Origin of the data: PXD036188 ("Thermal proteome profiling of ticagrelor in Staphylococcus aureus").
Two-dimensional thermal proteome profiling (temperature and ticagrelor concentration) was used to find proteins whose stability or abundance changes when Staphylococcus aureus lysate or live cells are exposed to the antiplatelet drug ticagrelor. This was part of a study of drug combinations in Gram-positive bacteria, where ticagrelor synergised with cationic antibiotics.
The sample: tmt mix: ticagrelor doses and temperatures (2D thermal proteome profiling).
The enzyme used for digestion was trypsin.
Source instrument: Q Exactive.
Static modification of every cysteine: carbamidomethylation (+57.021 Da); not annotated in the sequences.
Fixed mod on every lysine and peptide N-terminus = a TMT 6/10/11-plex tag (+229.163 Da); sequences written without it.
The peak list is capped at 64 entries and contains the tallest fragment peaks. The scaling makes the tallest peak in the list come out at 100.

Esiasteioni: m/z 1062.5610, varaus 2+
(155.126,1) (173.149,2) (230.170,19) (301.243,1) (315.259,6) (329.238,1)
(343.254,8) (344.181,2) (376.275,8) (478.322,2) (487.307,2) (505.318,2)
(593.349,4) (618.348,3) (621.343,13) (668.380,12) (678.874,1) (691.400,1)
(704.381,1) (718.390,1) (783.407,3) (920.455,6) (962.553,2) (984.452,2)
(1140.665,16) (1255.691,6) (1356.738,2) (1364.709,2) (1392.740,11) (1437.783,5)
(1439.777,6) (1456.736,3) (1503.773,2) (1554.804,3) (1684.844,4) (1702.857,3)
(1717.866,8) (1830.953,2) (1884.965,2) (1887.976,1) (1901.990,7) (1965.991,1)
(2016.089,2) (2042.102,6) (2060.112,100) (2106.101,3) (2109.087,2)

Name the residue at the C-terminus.
K = lysine.

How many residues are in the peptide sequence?
Peptide length = 11 residues.

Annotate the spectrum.
y1 at 376.28; y2 at 505.32; y3 at 668.38; y4 at 783.41; y5 at 1140.67; y6 at 1255.69; y7 at 1356.74; y7 2+ at 678.87; y8 at 1503.77; b1 at 343.25; b3 at 621.34; b6 at 984.45; b8 at 1456.74; y2-H2O at 487.31; y8-CH4SO at 1439.78; y9-CH4SO at 1554.80; y10-CH4SO at 1717.87; b4-CH4SO at 704.38; b6-CH4SO at 920.46; b8-CH4SO at 1392.74; b10-CH4SO at 1684.84; a1 at 315.26; a2 at 478.32; a3 at 593.35; intact tag at 230.17

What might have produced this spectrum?
IYDM(+15.99)TDKDYEK
Reliability: 99%
Runners-up: none

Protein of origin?
Protein DltD (dltD, A0A6G4N437), residues 343 to 353; number of other genes with the same peptide: 2.